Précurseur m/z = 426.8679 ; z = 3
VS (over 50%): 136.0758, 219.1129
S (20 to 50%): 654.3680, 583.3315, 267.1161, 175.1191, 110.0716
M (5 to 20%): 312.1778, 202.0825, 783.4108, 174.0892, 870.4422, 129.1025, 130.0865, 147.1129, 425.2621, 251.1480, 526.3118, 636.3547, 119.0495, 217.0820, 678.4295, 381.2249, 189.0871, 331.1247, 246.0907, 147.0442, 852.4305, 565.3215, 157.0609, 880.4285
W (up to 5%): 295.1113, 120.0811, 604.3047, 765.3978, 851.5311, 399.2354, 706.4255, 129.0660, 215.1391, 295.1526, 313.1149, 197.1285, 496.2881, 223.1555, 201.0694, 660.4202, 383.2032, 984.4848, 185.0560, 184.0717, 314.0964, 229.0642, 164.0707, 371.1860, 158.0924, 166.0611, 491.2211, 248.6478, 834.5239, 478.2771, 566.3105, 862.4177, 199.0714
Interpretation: YMNSEAGTLHR
Match confidence: 99%
Also possible: none
Mods: none
Molecular formula: C53H83N17O18S
Calculated monoisotopic mass: 1277.5823 Da
Mass error: -0.3 ppm
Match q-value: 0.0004
Neutral mass: 1277.582 Da
Peak annotations: 110.0716 Imm-H, 129.0660 internal AG, 136.0758 Imm-Y, 158.0924 y1-NH3, 174.0892 internal NS-CO, 175.1191 y1, 184.0717 internal NS-H2O, 189.0871 internal SE-CO, 197.1285 internal TL-H2O, 199.0714 internal SE-H2O, 202.0825 internal NS, 215.1391 internal TL, 217.0820 internal SE, 223.1555 internal LH-CO, 246.0907 internal MN, 251.1480 internal LH, 267.1161 a2, 295.1113 b2, 295.1526 y2-NH3, 312.1778 y2, 313.1149 internal NSE-H2O, 331.1247 internal NSE, 383.2032 y7-H2O^2, 425.2621 y3, 526.3118 y4, 565.3215 y5-H2O, 566.3105 y5-NH3, 583.3315 y5, 636.3547 y6-H2O, 654.3680 y6, 765.3978 y7-H2O, 783.4108 y7, 852.4305 y8-H2O, 870.4422 y8, 984.4848 y9

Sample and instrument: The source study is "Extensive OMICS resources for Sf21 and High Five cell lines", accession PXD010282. Species listed for the study: Spodoptera frugiperda and Trichoplusia ni. Sample details: strain: Sf21; material: cells; extract: tryptic peptides, high pH reversed-phase prefractionated; method: MaxQuant Andromeda peak list, HCD FTMS. Digestion protease: trypsin. Where isotope peaks gave a fragment's charge, it was converted to its singly charged m/z.